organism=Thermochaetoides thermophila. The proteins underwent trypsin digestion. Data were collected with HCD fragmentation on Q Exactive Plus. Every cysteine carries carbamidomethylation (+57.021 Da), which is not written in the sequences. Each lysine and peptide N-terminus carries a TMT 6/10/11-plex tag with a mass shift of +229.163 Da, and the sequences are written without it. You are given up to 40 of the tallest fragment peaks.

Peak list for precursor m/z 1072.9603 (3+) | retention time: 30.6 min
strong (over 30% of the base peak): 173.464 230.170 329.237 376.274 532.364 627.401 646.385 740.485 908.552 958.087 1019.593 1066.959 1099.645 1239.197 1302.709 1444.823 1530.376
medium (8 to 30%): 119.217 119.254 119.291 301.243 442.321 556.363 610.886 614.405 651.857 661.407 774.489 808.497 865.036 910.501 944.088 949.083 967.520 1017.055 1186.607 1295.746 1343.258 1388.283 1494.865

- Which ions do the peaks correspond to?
  376.274 → y1 +K
532.364 → y3 +GV
661.407 → y4 +E
774.489 → y5 +L
1019.593 → y8 +GST
1302.709 → y11 +PAD
651.857 → y11 2+
1239.197 → y23 2+
1295.746 → y24 2+ +L
1388.283 → y26 2+ +NA
1444.823 → y27 2+ +L
329.237 → b1 +V
442.321 → b2 +L
556.363 → b3 +N
627.401 → b4 +A
740.485 → b5 +L
610.886 → b9 2+
808.497 → b14 2+
865.036 → b15 2+ +I
908.552 → b16 2+ +S
958.087 → b17 2+ +V
1099.645 → b20 2+ +PAD
1343.258 → b25 2+
949.083 → b17-H2O 2+
301.243 → a1
1066.959 → parent-H2O 3+
230.170 → tag ion

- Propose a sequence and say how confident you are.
  1) VLNALPNLRPGAVAISVPADGSTLEGVK (99%)